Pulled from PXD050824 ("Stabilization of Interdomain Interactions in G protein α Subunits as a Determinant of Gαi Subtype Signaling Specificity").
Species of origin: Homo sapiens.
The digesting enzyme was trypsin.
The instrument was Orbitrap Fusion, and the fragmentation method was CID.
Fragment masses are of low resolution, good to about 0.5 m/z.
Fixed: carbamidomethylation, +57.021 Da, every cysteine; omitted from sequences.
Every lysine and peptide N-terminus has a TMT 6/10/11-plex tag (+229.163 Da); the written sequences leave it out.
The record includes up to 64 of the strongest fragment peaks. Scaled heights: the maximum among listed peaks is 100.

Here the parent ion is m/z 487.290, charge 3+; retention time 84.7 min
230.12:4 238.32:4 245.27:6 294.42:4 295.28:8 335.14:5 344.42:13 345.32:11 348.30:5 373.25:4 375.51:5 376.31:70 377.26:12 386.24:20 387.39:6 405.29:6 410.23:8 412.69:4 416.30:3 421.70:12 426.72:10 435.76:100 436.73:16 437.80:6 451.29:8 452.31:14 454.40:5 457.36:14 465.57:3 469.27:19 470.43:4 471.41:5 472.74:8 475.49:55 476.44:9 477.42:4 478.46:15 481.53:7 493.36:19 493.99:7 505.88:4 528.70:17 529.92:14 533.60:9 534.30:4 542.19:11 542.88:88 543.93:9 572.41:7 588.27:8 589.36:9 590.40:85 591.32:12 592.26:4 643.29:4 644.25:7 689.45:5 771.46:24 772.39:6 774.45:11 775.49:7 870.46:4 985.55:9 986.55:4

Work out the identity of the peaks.
238.32 y2 2+
376.31 y1
377.26 y1 isotope
386.24 b5 2+
435.76 b6 2+
457.36 b2
475.49 y2
476.44 y2 isotope
493.36 b7 2+ or y7-H2O 2+
542.88 b8 2+
572.41 y3-H2O
590.40 y3
591.32 y3 isotope
643.29 b4
689.45 y4
771.46 b5
772.39 b5 isotope
870.46 b6
985.55 b7

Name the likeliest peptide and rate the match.
VQADQVDVK [confident, 99%]

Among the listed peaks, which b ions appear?
b2, b4, b5, b6, b7 and b8.

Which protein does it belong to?
Protein AHNAK2 (AHNAK2, Q8IVF2), residues 1057 to 1065.

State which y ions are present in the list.
y1, y2, y3 and y4.